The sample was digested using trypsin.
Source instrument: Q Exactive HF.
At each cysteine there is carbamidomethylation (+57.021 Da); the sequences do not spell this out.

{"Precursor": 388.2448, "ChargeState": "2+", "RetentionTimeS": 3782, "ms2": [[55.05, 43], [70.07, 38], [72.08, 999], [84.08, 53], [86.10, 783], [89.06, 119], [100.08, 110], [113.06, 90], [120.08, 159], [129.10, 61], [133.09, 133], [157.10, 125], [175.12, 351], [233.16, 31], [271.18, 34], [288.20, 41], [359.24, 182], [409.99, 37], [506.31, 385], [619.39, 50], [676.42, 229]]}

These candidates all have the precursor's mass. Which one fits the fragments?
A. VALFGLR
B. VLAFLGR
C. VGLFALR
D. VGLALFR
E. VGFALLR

C = VGLFALR. Matched ions (b and y): 3 for A, 2 for B, 7 for C, 5 for D and 5 for E.

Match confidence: confident, 99%
Peak identities:
V immonium 72.08
L/I immonium 86.10
y4 506.31
y1 175.12
y6 676.42
y3 359.24
F immonium 120.08
b2 157.10
a2 129.10
y5 619.39
y2 288.20
y2-NH3 271.18